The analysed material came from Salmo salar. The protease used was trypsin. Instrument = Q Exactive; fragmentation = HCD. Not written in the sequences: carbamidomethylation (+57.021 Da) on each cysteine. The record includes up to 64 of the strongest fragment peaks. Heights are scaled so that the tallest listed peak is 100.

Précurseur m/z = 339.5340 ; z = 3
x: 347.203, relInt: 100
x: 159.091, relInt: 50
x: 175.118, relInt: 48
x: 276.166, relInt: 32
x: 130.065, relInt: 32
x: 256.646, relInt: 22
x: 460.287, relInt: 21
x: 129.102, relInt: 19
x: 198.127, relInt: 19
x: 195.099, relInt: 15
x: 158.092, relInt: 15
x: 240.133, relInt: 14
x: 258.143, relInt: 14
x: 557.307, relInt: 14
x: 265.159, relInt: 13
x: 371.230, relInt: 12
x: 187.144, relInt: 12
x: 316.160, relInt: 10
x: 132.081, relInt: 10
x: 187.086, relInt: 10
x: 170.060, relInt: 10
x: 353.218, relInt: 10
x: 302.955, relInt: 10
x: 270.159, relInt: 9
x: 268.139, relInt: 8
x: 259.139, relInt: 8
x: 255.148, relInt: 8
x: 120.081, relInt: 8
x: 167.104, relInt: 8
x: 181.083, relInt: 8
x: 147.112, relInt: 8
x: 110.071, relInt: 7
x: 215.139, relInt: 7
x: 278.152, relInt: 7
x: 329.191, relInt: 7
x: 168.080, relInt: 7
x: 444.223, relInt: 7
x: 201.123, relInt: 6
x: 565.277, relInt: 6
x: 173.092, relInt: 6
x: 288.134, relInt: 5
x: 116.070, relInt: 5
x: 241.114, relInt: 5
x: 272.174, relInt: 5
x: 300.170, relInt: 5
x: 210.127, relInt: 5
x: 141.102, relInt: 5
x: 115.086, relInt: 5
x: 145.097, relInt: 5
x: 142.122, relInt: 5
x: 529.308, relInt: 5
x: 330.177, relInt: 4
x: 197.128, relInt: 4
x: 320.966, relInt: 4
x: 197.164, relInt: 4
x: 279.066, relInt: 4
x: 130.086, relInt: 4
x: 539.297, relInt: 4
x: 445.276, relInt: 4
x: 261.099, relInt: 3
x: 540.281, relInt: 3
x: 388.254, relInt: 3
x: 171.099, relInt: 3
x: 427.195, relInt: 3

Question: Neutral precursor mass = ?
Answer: Multiplying (m/z − 1.00728) by 3 gives a neutral mass of 1015.580 Da.

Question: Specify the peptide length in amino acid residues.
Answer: Its length is 8 residues.

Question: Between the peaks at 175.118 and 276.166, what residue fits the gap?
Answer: The match is threonine (T): gap 101.048, residue mass 101.048.

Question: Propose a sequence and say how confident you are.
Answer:
1. KEIWLATR, 0.99

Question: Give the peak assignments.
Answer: 175.118 y(1) | 276.166 y(2) | 347.203 y(3) | 460.287 y(4) | 258.143 b(2) | 371.230 b(3) | 557.307 b(4) | 158.092 y(1)-NH3 | 259.139 y(2)-NH3 | 329.191 y(3)-H2O | 330.177 y(3)-NH3 | 240.133 b(2)-H2O | 353.218 b(3)-H2O | 539.297 b(4)-H2O | 540.281 b(4)-NH3 | 529.308 a(4) | 145.097 AT-CO internal | 173.092 AT internal | 272.174 IW-CO internal | 300.170 IW internal | 159.091 W immonium

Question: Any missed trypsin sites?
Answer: Missed after K1; count 1.

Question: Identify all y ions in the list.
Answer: y1, y2, y3 and y4.

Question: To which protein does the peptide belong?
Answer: Cystein proteinase inhibitor protein salarin (salarin, Q70SU8), residues 134 to 141.

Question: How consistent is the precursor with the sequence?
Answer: Since the calculated m/z is 339.5344, the error works out to -1.3 ppm.